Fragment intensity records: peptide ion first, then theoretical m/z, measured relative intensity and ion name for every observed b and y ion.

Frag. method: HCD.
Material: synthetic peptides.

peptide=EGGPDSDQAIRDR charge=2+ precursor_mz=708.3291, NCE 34
175.119 48 y1
187.071 1 b2
244.093 2 b3
290.146 9 y2
341.146 1 b4
379.717 72 y6++
437.230 3 y7++
446.247 1 y3
456.173 2 b5
480.746 100 y8++
538.260 1 y9++
543.205 1 b6
559.331 1 y4
586.786 9 y10++
615.297 12 y11++
630.368 2 y5
643.808 37 y12++
658.231 4 b7
758.427 7 y6
873.454 1 y7
960.486 1 y8
970.411 1 b10
1075.513 1 y9
1126.512 1 b11
1241.539 10 b12

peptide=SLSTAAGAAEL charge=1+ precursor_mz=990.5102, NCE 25
201.123 3 b2
261.145 7 y2
288.155 3 b3
332.182 8 y3
389.203 3 b4
403.219 4 y4
460.240 42 y5
531.277 100 y6
588.299 30 b7
602.314 24 y7
659.336 88 b8
703.362 11 y8
730.373 68 b9
790.394 13 y9
859.416 59 b10

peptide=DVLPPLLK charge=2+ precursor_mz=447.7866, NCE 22
147.113 1 y1
215.103 75 b2
235.670 1 y4++
260.197 1 y2
284.197 5 y5++
328.187 16 b3
340.739 27 y6++
373.281 1 y3
390.273 1 y7++
425.239 1 b4
470.334 6 y4
522.292 1 b5
567.386 100 y5
635.376 1 b6
680.471 68 y6
748.460 1 b7

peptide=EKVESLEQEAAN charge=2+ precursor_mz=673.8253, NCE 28
133.061 73 y1
204.098 48 y2
258.145 18 b2
275.135 19 y3
357.213 30 b3
404.178 12 y4
408.211 4 b7++
472.240 25 b8++
486.256 53 b4
532.236 14 y5
536.761 100 b9++
572.280 70 b10++
573.288 12 b5
607.799 16 b11++
661.279 7 y6
686.372 32 b6
774.363 2 y7
815.415 32 b7
861.395 3 y8
943.473 33 b8
1072.516 44 b9
1089.506 1 y10
1143.553 40 b10
1214.590 19 b11

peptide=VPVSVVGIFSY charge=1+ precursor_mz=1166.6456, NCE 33
182.081 2 y1
197.128 43 b2
269.113 6 y2
296.197 21 b3
383.229 100 b4
416.182 7 y3
482.297 92 b5
529.266 1 y4
581.366 23 b6
586.287 1 y5
638.387 40 b7
685.356 3 y6
751.471 11 b8
784.424 1 y7
898.540 2 b9
985.572 1 b10
1067.577 1 y10

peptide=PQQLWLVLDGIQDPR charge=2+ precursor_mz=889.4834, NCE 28
175.119 3 y1
226.119 22 b2
272.172 100 y2
354.177 37 b3
387.199 4 y3
467.261 29 b4
515.257 5 y4
628.341 2 y5
653.341 18 b5
685.363 20 y6
766.425 18 b6
776.928 1 y13++
800.390 17 y7
840.957 1 y14++
865.493 14 b7
913.474 30 y8
978.577 7 b8
1012.542 29 y9
1093.604 5 b9
1125.626 29 y10
1150.625 2 b10
1263.710 2 b11
1311.706 26 y11
1391.768 1 b12
1424.790 10 y12
1506.795 10 b13
1552.848 10 y13

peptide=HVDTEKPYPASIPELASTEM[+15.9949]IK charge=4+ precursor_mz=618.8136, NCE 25
147.113 7 y1
362.681 8 y6++
380.189 12 b10+++
519.263 8 y9++
522.260 8 b14+++
536.275 10 y4
559.954 8 b15+++
567.789 65 y10++
569.780 8 b10++
583.633 9 b16+++
612.644 20 b17+++
613.296 50 b11++
637.323 14 y5
669.838 99 b12++
718.364 13 b13++
724.355 57 y6
782.886 100 b14++
795.392 38 y7
839.428 18 b15++
908.476 18 y8

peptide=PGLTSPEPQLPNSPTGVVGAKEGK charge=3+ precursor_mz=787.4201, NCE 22
147.113 4 y1
155.081 16 b2
204.134 8 y2
268.166 23 b3
333.177 4 y3
344.703 2 y7++
369.213 16 b4
422.748 4 y9++
456.245 31 b5
461.272 3 y4
521.798 31 y11++
553.298 2 b6
565.314 18 y12++
589.330 16 y6
670.862 100 y14++
682.341 38 b7
688.399 19 y7
727.404 13 y15++
779.393 16 b8
839.960 42 y17++
844.489 10 y9
904.481 3 y18++
907.452 24 b9
945.536 5 y10
953.007 56 y19++
996.523 25 y20++
1020.536 44 b10
1042.589 25 y11
1047.047 19 y21++
1079.063 5 b22++
1117.589 3 b11
1129.621 5 y12
1132.100 5 y23++
1231.632 4 b12
1243.664 4 y13
1318.664 8 b13
1340.717 25 y14

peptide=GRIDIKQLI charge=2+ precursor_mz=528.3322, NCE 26
132.102 33 y1
214.130 2 b2
245.186 50 y2
373.245 9 y3
406.243 26 b7++
442.241 27 b4
462.785 100 b8++
501.340 4 y4
555.325 31 b5
614.424 11 y5
683.420 59 b6
811.478 19 b7

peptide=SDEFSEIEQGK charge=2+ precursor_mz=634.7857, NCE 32
147.113 18 y1
203.066 98 b2
204.134 31 y2
332.109 70 b3
332.193 28 y3
395.701 3 y7++
461.235 40 y4
479.177 9 b4
574.320 32 y5
703.362 24 y6
790.394 100 y7
937.463 63 y8
1066.505 14 y9

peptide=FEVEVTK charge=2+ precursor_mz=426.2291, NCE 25
147.113 6 y1
248.160 17 y2
277.118 51 b2
288.174 1 y5++
347.229 11 y3
352.695 1 y6++
376.187 3 b3
476.271 16 y4
505.229 2 b4
575.340 100 y5
604.298 1 b5
704.383 35 y6

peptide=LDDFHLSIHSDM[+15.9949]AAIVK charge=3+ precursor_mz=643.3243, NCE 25
147.113 79 y1
229.118 75 b2
246.181 40 y2
344.145 39 b3
382.205 10 y7++
494.250 39 y9++
539.769 32 b9++
550.792 18 y10++
594.308 42 y11++
628.273 22 b5
640.799 14 b11++
648.375 16 y6
650.850 48 y12++
719.380 76 y13++
741.357 15 b6
749.835 37 b13++
763.402 14 y7
785.354 96 b14++
792.914 34 y14++
828.389 15 b7
841.896 48 b15++
850.427 100 y15++
850.434 100 y8
891.430 24 b16++
907.941 53 y16++
1100.577 34 y10

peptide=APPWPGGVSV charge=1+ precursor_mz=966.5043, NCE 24
169.097 2 b2
266.150 3 b3
452.229 11 b4
515.282 100 y6
549.282 3 b5
606.303 3 b6
663.325 4 b7
701.362 2 y7
762.393 35 b8
798.414 36 y8
849.425 9 b9
895.467 25 y9

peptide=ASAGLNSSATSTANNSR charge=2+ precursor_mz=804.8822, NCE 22
159.076 2 b2
175.119 9 y1
230.114 1 b3
262.151 21 y2
287.135 20 b4
376.194 19 y3
400.219 59 b5
490.237 42 y4
514.262 38 b6
548.255 1 y11++
561.274 45 y5
601.294 31 b7
605.276 9 y12++
661.818 14 y13++
662.322 53 y6
688.326 18 b8
690.329 38 y14++
725.848 80 y15++
749.354 80 y7
759.363 27 b9
769.364 13 y16++
850.401 100 y8
860.411 23 b10
921.438 59 y9
947.443 9 b11
1008.470 60 y10
1048.491 6 b12
1095.503 64 y11
1119.528 7 b13
1209.545 81 y12
1233.571 5 b14
1322.630 6 y13
1347.614 5 b15
1379.651 5 y14
1434.646 2 b16
1450.688 1 y15